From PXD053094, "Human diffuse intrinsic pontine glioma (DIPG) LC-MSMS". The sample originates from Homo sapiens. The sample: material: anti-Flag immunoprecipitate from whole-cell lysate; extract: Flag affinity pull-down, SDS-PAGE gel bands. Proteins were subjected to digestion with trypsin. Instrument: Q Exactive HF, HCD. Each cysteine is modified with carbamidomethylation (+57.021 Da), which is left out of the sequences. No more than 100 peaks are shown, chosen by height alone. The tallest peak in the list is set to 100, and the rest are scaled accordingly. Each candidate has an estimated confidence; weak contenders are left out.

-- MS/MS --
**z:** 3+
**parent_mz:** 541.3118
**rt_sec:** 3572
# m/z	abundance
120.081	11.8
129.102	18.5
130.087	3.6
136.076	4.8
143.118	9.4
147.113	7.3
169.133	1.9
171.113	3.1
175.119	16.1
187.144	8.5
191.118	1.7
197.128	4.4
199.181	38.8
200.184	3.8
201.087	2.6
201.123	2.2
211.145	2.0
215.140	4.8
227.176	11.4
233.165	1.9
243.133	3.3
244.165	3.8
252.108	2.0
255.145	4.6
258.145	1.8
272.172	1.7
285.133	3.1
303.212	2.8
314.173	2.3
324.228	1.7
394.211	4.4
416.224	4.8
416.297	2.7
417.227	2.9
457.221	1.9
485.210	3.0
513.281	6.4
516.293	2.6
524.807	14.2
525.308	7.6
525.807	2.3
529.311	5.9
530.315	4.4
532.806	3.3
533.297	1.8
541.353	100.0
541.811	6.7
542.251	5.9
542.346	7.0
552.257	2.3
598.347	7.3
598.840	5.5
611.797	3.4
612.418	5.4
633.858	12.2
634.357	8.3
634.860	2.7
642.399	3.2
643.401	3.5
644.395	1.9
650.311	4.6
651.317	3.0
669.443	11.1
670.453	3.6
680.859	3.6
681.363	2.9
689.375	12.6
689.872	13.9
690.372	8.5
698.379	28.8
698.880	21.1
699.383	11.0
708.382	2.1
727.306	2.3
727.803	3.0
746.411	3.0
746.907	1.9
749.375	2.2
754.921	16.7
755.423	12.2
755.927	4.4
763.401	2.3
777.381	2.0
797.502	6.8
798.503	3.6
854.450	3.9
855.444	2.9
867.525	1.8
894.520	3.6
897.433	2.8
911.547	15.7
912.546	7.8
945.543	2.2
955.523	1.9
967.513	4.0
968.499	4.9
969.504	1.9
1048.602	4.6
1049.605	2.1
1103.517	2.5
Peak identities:
199.181,a2
698.379,y12²⁺
698.880,y12²⁺ 13C
754.921,y13²⁺
175.119,y1
911.547,y8
524.807,y9²⁺
689.872,y12-NH3²⁺
689.375,y12-H2O²⁺
755.423,y13²⁺ 13C
633.858,y11²⁺
120.081,immonium F
227.176,b2
669.443,y6
699.383,y12²⁺ 13C2
690.372,y12-NH3²⁺ 13C
634.357,y11²⁺ 13C
912.546,y8 13C
525.308,y9²⁺ 13C
598.347,y10²⁺
797.502,y7
612.418,y5
215.140,internal-LE-CO
1048.602,y9
197.128,internal-PV
755.927,y13²⁺ 13C2
200.184,a2 13C
894.520,y8-NH3
798.503,y7 13C
243.133,internal-LE
285.133,internal-FH
746.411,y13-NH3²⁺
303.212,y2
634.860,y11²⁺ 13C2
416.297,y3
201.087,internal-EA
516.293,y9-NH3²⁺
314.173,internal-LEA
525.807,y9²⁺ 13C2
1049.605,y9 13C
252.108,internal-HN
169.133,internal-PV-CO
746.907,y13-NH3²⁺ 13C
Possible sequences:
1. LLEAFHNQGPVIKR (99%)
Modified residues: none | Chemical formula: C74H120N22O19 | Theoretical neutral mass: 1620.9100 Da | Mass error: +2.2 ppm | Intensity explained: 54% | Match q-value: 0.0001 | Protein match: Small ribosomal subunit protein uS7m (MRPS7, Q9Y2R9) | Residues: 209-222 | Observed mass: 1620.914 Da | Residues the ladder does not order: P10-V11